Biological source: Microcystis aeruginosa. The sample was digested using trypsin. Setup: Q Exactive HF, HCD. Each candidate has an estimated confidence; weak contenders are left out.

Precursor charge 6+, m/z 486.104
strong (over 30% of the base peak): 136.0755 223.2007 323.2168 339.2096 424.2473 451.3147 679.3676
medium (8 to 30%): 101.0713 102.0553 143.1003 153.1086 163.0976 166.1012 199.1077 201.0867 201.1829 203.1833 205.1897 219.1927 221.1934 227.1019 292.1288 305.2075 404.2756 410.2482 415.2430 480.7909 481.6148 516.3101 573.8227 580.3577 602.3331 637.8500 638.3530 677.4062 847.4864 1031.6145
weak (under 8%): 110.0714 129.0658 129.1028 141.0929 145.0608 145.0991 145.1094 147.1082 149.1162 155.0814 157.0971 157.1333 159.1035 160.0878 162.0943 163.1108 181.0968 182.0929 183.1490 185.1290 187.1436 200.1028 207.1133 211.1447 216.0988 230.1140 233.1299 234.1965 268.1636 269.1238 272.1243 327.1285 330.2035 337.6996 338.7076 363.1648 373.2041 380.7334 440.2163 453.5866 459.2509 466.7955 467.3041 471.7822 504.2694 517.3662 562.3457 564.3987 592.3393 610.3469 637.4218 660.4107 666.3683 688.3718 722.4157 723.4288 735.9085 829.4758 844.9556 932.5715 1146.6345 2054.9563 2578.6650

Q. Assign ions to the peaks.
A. {"451.3147": "y1 +K(itraq8)", "580.3577": "y2 +E", "677.4062": "y3 +P", "339.2096": "y3++", "380.7334": "b4++", "847.4864": "b5 +S", "424.2473": "b5++", "480.7909": "b6++ +I", "1031.6145": "b7 +A", "516.3101": "b7++", "1146.6345": "b8 +N(deam)", "573.8227": "b8++", "602.3331": "b9++ +G", "637.8500": "b10++ +A", "688.3718": "b11++ +T", "844.9556": "b14++ +IAE", "562.3457": "y2-H2O", "330.2035": "y3-H2O++", "829.4758": "b5-H2O", "415.2430": "b5-H2O++", "471.7822": "b6-H2O++", "679.3676": "b11-H2O++", "735.9085": "b12-H2O++", "129.0658": "int GA", "157.1333": "int IA-CO", "183.1490": "int IP-CO", "185.1290": "int IA", "199.1077": "int PE-CO", "200.1028": "int QA", "201.0867": "int EA", "211.1447": "int IP", "227.1019": "int PE", "230.1140": "int GAT", "272.1243": "int AEA", "292.1288": "int YQ", "363.1648": "int AYQ", "101.0713": "immonium Q", "102.0553": "immonium E", "136.0755": "immonium Y", "638.3530": "b10++ iso1"}

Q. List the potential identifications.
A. (itraq8)-RVEASIAN(deam)GATIAEAYQAIPEK(itraq8)
Estimated confidence: firm